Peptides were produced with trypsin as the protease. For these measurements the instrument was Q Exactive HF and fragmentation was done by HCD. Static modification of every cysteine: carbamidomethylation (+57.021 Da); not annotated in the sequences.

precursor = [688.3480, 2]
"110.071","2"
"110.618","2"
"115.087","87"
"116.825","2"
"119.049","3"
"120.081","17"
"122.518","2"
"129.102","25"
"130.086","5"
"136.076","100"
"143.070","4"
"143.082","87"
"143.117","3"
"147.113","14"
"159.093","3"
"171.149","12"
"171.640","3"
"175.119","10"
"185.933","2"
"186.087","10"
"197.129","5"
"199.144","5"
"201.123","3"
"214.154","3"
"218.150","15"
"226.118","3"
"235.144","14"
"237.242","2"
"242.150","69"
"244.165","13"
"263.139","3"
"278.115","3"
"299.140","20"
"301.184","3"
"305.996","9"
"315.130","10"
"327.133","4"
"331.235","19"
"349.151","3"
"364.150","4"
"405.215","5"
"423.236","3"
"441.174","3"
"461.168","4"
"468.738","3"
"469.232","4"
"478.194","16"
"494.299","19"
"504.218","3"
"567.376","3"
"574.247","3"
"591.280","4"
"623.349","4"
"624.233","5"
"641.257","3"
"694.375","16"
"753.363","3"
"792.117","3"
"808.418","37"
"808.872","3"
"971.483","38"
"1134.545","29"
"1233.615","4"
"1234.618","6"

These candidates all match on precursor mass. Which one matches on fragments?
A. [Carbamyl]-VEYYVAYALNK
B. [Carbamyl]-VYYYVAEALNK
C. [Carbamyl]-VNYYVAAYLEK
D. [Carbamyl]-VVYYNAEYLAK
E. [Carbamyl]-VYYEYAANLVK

Option D: [Carbamyl]-VVYYNAEYLAK.

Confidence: high, 90%
Fragment assignments: 147.11 (y1), 218.15 (y2), 331.24 (y3), 494.30 (y4), 623.35 (y5), 694.38 (y6), 808.42 (y7), 971.48 (y8), 1134.55 (y9), 1233.62 (y10), 143.08 (b1), 242.15 (b2), 405.22 (b3), 753.36 (b6), 129.10 (y1-18), 130.09 (y1-17), 201.12 (y2-17), 115.09 (a1), 214.15 (a2), 186.09 (internal NA), 235.14 (internal VY-28), 263.14 (internal VY), 278.12 (internal YN), 299.14 (internal YY-28), 315.13 (internal NAE), 327.13 (internal YY), 349.15 (internal YNA), 364.15 (internal AEY), 441.17 (internal YYN), 478.19 (internal YNAE), 136.08 (immonium Y), 1234.62 (y10 M+1)